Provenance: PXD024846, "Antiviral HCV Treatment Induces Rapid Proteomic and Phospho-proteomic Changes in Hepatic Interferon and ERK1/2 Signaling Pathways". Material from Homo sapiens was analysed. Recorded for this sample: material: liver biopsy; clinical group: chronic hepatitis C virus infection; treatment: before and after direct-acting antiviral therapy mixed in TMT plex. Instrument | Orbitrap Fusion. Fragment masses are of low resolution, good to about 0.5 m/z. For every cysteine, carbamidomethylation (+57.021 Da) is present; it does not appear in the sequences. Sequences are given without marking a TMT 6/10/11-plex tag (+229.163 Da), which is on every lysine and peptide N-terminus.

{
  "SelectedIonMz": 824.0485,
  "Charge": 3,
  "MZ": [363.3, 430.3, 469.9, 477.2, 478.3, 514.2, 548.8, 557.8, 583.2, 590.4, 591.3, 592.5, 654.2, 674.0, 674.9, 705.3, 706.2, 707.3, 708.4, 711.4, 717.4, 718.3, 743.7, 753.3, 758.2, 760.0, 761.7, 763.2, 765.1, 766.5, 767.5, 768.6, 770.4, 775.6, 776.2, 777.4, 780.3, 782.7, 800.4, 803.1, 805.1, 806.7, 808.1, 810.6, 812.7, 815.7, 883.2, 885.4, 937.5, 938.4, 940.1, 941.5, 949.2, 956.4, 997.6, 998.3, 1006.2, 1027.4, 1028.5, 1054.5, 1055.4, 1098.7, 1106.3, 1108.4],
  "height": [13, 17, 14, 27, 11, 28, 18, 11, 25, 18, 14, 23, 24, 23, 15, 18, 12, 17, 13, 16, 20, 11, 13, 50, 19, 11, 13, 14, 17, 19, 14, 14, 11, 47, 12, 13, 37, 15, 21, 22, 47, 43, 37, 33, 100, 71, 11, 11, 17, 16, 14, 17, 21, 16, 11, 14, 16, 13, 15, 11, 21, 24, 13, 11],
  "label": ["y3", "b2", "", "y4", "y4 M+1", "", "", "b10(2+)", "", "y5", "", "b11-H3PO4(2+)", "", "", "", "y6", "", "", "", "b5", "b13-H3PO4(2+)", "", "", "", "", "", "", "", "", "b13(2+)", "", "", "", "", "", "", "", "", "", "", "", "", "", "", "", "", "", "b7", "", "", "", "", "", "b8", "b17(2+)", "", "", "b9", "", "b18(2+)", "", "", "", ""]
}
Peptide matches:
#1 LSPPSSSAASS[Phospho]YSFSDLNSTR (0.45)
#2 LSPPSSSAASSYS[Phospho]FSDLNSTR (0.30)
#3 LSPPSSSAAS[Phospho]SYSFSDLNSTR (0.20)
#4 LSPPSSSAASSYSFS[Phospho]DLNSTR (0.05)
Same sequence; the site is what is uncertain.
Source protein: Emerin (EMD, P50402)
Protein's organism: Homo sapiens
Neutral mass: 2469.124 Da